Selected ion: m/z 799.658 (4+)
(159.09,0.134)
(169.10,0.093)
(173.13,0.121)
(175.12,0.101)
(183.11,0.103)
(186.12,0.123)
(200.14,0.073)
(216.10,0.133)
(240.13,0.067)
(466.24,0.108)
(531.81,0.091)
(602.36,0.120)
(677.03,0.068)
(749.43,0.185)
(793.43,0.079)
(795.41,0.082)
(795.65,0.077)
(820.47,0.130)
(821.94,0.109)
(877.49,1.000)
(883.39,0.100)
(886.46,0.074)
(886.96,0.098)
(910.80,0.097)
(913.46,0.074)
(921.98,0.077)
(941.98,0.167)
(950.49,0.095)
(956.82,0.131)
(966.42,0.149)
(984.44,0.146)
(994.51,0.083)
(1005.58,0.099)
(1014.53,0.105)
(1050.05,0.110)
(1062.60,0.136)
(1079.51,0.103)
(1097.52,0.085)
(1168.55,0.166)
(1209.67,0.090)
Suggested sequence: NTLHC[Carbamidomethyl]WATIAKQEGTGAFFK[Carbamidomethyl]GAFSNILR, probability 0.90
Modifications: carbamidomethylation on C5 and carbamidomethylation on K20
Formula: C144H219N41O40S
Calculated mass: 3194.6084 Da
Intensity explained: 80%
Bond coverage: 17 of 27
Protein: ADP,ATP carrier protein (sesB, Q26365)
Precursor neutral mass: 3194.603 Da
Interpreted peaks:
(159.09,0.134) = imm(W)
(169.10,0.093) = unassigned
(173.13,0.121) = unassigned
(175.12,0.101) = y1+
(183.11,0.103) = unassigned
(186.12,0.123) = unassigned
(200.14,0.073) = AK internal
(216.10,0.133) = b2+
(240.13,0.067) = unassigned
(466.24,0.108) = b4+
(531.81,0.091) = y9++
(602.36,0.120) = y5+
(677.03,0.068) = unassigned
(749.43,0.185) = y6+
(793.43,0.079) = y14++
(795.41,0.082) = precursor-NH3++++
(795.65,0.077) = precursor-NH3++++ isotope
(820.47,0.130) = y7+
(821.94,0.109) = y15++
(877.49,1.000) = y8+
(883.39,0.100) = b7+
(886.46,0.074) = y16++
(886.96,0.098) = y16++ isotope
(910.80,0.097) = y24+++
(913.46,0.074) = unassigned
(921.98,0.077) = unassigned
(941.98,0.167) = y17-NH3++
(950.49,0.095) = y17++
(956.82,0.131) = unassigned
(966.42,0.149) = b8-H2O+
(984.44,0.146) = b8+
(994.51,0.083) = unassigned
(1005.58,0.099) = unassigned
(1014.53,0.105) = y18++
(1050.05,0.110) = y19++
(1062.60,0.136) = y9+
(1079.51,0.103) = b9-H2O+
(1097.52,0.085) = b9+
(1168.55,0.166) = b10+
(1209.67,0.090) = y10+

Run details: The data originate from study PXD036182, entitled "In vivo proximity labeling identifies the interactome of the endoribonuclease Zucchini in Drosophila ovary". The sample under study is from Drosophila melanogaster. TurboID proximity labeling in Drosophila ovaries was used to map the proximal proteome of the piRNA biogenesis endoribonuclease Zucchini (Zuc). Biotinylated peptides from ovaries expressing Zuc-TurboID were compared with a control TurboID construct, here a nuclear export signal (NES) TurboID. The sample: material: ovary; genotype: transgenic Zucchini-TurboID; treatment: bait: Zucchini-TurboID; extract: streptavidin-enriched biotinylated peptides. Peptides were produced with trypsin as the protease. Instrument = Orbitrap Eclipse; fragmentation = HCD.